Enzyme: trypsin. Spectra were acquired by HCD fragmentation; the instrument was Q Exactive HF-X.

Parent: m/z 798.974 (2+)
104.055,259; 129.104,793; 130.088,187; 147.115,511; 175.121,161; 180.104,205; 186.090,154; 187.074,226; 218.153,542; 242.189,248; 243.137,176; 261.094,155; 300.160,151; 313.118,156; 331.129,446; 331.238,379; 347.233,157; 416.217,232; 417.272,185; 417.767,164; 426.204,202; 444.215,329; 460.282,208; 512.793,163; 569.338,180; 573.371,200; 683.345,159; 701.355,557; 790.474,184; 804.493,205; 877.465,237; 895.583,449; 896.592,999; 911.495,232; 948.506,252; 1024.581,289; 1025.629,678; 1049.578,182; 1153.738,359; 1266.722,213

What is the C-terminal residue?
Lysine, written K.

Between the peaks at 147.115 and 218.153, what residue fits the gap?
The observed gap, 71.038, agrees with the residue mass of alanine (A), 71.037.

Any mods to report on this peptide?
None.

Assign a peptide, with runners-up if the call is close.
GSGELKEPIILELAK
P(correct): 99%

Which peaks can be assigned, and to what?
129.104 is y1-H2O; 130.088 is y1-NH3; 147.115 is y1; 187.074 is int. GE; 218.153 is y2; 242.189 is int. LK; 243.137 is int. EL; 300.160 is int. GEL; 313.118 is b4-H2O; 331.129 is b4; 331.238 is y3; 416.217 is a5; 426.204 is b5-H2O; 444.215 is b5; 460.282 is y4; 512.793 is b10^2; 569.338 is b11^2; 573.371 is y5; 683.345 is b7-H2O; 701.355 is b7; 896.592 is y8; 911.495 is b9; 1024.581 is b10; 1025.629 is y9; 1153.738 is y10